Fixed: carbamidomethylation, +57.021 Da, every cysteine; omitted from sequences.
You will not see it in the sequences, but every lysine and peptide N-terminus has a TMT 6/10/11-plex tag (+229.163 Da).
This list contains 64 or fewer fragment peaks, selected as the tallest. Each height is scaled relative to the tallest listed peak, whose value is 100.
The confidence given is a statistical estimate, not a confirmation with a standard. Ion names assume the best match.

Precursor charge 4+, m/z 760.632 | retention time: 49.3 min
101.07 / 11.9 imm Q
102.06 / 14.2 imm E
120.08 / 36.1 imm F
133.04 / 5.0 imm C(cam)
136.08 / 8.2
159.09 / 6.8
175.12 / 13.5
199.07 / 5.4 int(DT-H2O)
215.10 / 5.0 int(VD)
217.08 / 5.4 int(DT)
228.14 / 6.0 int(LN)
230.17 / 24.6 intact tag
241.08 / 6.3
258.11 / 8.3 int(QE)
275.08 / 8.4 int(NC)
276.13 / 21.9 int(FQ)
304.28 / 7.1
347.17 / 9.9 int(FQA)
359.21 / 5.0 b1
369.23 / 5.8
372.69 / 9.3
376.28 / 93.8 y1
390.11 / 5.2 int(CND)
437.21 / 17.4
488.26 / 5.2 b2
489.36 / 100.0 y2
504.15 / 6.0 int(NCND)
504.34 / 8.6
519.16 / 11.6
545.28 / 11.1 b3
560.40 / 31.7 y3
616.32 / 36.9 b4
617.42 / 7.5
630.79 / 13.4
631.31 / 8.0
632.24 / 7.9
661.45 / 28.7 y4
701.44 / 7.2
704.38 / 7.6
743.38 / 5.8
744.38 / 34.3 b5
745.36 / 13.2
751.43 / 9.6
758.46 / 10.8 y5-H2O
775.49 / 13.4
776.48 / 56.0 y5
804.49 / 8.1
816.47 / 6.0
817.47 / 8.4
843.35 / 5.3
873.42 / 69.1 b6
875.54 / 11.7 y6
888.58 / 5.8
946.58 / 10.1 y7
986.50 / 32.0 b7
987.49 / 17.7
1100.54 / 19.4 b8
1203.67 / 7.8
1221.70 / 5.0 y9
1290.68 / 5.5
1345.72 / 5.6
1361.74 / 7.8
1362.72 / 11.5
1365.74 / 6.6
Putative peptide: EEGAQELNCNDETVFQAVDTALK
Probability: 99%
Calculated mass: 3038.4908 Da | Intensity explained: 72% | Cleavages seen: 16 of 22 | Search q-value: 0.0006

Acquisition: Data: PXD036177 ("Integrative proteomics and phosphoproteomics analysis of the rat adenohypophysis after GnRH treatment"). Biological source: Rattus norvegicus. Recorded for this sample: material: adenohypophysis; multiplexed conditions: negative control and GnRH (gonadorelin) treated. The proteins underwent trypsin digestion. Fragment spectra were generated by HCD and measured on Q Exactive HF.